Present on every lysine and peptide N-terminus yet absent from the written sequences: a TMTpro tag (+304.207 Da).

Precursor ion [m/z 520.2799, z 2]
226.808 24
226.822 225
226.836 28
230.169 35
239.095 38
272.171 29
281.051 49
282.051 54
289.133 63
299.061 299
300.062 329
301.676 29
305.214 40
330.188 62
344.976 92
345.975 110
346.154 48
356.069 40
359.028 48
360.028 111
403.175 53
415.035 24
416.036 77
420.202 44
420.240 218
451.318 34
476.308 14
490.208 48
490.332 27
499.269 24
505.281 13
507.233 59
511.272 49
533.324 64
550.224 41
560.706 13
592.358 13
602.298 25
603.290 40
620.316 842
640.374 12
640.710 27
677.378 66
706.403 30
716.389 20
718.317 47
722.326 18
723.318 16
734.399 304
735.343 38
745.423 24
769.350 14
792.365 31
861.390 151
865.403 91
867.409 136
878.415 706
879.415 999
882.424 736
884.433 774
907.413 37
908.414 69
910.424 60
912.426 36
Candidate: DLSGGMR
Confidence: very high
Modified residues: only the fixed ones | Chemical formula: C36[13C]7H75N11[15N]2O14S | Calculated monoisotopic mass: 1038.5453 Da | Share of listed intensity explained: 25% | Cleavages seen: 5 of 6 | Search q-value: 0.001 | Source protein: ABC transporter ATP-binding protein (ssuB, Q6MJM5) | Measured neutral mass: 1038.545 Da
Interpreted peaks:
226.808 24 n/a
226.822 225 n/a
226.836 28 n/a
230.169 35 n/a
239.095 38 n/a
272.171 29 n/a
281.051 49 n/a
282.051 54 n/a
289.133 63 y2-NH3
299.061 299 n/a
300.062 329 n/a
301.676 29 n/a
305.214 40 intact tag
330.188 62 n/a
344.976 92 n/a
345.975 110 n/a
346.154 48 y3-NH3
356.069 40 n/a
359.028 48 n/a
360.028 111 n/a
403.175 53 y4-NH3
415.035 24 n/a
416.036 77 n/a
420.202 44 y4
420.240 218 b1
451.318 34 n/a
476.308 14 n/a
490.208 48 y5-NH3
490.332 27 n/a
499.269 24 n/a
505.281 13 n/a
507.233 59 y5
511.272 49 precursor-H2O²⁺
533.324 64 b2
550.224 41 n/a
560.706 13 n/a
592.358 13 a3
602.298 25 n/a
603.290 40 y6-NH3
620.316 842 y6
640.374 12 n/a
640.710 27 n/a
677.378 66 b4
706.403 30 a5
716.389 20 b5-H2O
718.317 47 n/a
722.326 18 n/a
723.318 16 n/a
734.399 304 b5
735.343 38 n/a
745.423 24 n/a
769.350 14 n/a
792.365 31 n/a
861.390 151 n/a
865.403 91 n/a
867.409 136 n/a
878.415 706 n/a
879.415 999 n/a
882.424 736 n/a
884.433 774 n/a
907.413 37 n/a
908.414 69 n/a
910.424 60 n/a
912.426 36 n/a

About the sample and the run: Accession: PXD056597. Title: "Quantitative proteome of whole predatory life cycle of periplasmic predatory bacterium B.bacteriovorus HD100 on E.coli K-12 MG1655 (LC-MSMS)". The sample was prepared from Bdellovibrio bacteriovorus HD100. Sample conditions: strain: HD100 and K-12 MG1655; material: cell pellet; genotype: wild type; medium: Ca/HEPES buffer. The proteins underwent trypsin digestion. The instrument was Orbitrap Fusion Lumos.